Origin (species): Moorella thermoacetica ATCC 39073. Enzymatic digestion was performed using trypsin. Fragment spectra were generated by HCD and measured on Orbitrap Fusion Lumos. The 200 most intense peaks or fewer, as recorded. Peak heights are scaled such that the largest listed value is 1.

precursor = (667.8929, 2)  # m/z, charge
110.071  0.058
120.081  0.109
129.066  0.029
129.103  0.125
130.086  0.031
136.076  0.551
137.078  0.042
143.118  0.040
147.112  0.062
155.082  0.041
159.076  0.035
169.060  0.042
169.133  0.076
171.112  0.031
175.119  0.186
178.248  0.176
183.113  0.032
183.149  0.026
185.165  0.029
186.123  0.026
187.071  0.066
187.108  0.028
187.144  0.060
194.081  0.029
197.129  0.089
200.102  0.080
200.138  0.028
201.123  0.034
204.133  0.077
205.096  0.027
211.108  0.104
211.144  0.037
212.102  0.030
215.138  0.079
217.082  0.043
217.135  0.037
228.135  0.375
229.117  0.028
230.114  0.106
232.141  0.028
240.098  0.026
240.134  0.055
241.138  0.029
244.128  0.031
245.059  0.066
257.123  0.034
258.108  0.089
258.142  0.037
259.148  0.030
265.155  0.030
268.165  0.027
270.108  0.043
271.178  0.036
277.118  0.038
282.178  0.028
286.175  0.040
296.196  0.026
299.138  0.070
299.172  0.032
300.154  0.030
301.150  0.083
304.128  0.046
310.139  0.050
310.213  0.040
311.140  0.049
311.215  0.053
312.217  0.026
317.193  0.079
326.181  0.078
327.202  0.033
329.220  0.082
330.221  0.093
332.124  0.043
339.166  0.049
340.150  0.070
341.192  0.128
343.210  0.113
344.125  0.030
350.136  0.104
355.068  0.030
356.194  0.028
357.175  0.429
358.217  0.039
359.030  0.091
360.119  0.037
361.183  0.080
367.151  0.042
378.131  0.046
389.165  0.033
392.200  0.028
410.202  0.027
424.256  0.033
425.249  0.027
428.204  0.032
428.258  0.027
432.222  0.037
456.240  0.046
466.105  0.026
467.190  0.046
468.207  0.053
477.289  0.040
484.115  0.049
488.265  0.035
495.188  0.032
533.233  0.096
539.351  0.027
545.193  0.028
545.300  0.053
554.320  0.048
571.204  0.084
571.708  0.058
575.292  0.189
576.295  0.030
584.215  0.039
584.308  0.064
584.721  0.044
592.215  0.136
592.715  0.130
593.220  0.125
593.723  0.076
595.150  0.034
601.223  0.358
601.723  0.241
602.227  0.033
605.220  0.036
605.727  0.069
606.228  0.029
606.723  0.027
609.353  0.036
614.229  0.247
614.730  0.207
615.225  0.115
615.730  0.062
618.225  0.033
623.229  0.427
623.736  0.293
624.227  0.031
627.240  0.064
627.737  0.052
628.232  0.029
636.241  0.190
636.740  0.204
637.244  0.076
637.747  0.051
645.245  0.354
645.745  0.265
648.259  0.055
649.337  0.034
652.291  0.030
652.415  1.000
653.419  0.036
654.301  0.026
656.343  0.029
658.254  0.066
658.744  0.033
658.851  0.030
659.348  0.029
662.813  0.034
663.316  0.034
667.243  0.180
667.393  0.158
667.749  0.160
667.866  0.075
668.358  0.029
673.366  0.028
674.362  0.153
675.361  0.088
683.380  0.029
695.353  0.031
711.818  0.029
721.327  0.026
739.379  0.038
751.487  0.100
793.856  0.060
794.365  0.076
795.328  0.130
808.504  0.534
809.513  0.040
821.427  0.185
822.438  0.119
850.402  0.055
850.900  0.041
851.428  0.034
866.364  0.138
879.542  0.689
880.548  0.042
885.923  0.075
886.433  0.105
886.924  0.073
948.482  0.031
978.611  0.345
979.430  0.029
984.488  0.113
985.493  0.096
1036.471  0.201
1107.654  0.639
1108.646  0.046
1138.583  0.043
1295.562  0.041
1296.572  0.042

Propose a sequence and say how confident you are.
VQEVAGVPVLPAR
Assignment confidence: 0.99
Also possible: none in contention

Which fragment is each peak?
[(175.119, "y1"), (343.210, "y3"), (652.415, "y6"), (751.487, "y7"), (808.504, "y8"), (879.542, "y9"), (978.611, "y10"), (1107.654, "y11"), (228.135, "b2"), (357.175, "b3"), (584.308, "b6"), (683.380, "b7"), (326.181, "y3-NH3"), (609.353, "y12-H2O++"), (211.108, "b2-NH3"), (339.166, "b3-H2O"), (340.150, "b3-NH3"), (200.138, "a2"), (296.196, "internal-VPV"), (300.154, "internal-EVA"), (310.213, "internal-PVL"), (327.202, "internal-VAGV"), (653.419, "y6 iso1"), (809.513, "y8 iso1"), (880.548, "y9 iso1")]

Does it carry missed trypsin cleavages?
There are none.